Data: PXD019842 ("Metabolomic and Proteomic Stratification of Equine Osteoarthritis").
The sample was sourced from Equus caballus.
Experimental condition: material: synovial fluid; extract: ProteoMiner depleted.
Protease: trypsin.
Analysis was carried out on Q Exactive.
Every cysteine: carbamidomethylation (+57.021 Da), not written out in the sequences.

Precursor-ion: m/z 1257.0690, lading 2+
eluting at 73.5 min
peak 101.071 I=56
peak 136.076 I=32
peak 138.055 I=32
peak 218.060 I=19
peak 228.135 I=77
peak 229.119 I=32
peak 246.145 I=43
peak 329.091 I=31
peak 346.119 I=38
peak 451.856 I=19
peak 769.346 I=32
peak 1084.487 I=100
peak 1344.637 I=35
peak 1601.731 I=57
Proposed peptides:
1. (-17.03)-QRAACAQLSDFLQEYGTQGCQV, probability 0.60
2. something unlisted, probability 0.40
Measured neutral mass: 2512.123 Da
Fragment ions:
101.071 Imm-Q
136.076 Imm-Y
218.060 internal-GC
228.135 y2-H2O
229.119 y2-NH3
246.145 y2
346.119 internal-QGC
769.346 b7
1084.487 b10
1344.637 b12
1601.731 b14